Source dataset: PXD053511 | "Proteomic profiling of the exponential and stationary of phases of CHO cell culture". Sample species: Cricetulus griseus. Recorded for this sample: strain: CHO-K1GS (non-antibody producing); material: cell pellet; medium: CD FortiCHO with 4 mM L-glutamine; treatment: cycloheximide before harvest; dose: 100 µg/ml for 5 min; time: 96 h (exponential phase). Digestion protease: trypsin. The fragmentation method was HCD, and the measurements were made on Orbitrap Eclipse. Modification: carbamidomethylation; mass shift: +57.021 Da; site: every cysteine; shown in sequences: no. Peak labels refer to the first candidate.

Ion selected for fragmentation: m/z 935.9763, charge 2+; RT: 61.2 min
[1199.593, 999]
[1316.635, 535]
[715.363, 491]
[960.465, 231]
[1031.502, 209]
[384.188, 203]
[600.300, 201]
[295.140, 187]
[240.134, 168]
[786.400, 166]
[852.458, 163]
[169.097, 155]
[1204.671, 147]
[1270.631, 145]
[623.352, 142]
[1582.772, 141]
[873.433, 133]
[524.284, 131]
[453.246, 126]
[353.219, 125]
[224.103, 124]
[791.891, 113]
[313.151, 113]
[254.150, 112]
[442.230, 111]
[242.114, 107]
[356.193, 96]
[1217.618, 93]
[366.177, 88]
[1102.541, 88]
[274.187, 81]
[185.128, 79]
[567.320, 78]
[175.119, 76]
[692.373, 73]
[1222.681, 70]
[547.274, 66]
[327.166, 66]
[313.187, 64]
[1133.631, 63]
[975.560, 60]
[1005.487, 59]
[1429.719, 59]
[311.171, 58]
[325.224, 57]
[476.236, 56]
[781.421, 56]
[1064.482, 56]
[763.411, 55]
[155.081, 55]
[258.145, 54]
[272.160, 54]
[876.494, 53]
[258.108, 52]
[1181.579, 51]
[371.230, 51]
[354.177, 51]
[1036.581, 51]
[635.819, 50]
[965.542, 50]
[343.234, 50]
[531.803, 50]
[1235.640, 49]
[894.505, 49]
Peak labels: 1005.49 y9 | 1316.64 y12 +PDV | 1429.72 y13 +L | 715.36 y13(2+) | 185.13 b2 +LA | 313.19 b3 +Q | 442.23 b4 +E | 258.15 y2-NH3 | 371.23 y3-NH3
Peptide call: LAQELPDVTNEDSALQK 0.90
Modified residues: none
Mass error: +3.2 ppm
Intensity explained: 19%
Cleavages seen: 5 of 16
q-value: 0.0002
Taxon: Cricetulus griseus
Precursor neutral mass: 1869.938 Da
Order not fixed by the main ion series: L1-A2, P6-V8, T9-K17
Probable second peptide in the scan: LASVPAGGAVAVSAAPGSAAPAASSAPAAAEEK (3+), giving 272.16 b3 | 476.24 y4 | 547.27 y5 | 786.40 y8 | 873.43 y9 | 894.51 b11 | 960.47 y10 | 1031.50 y11 | 1102.54 y12 | 1199.59 y13 | 1222.68 b15 | 1270.63 y14 | 1582.77 y18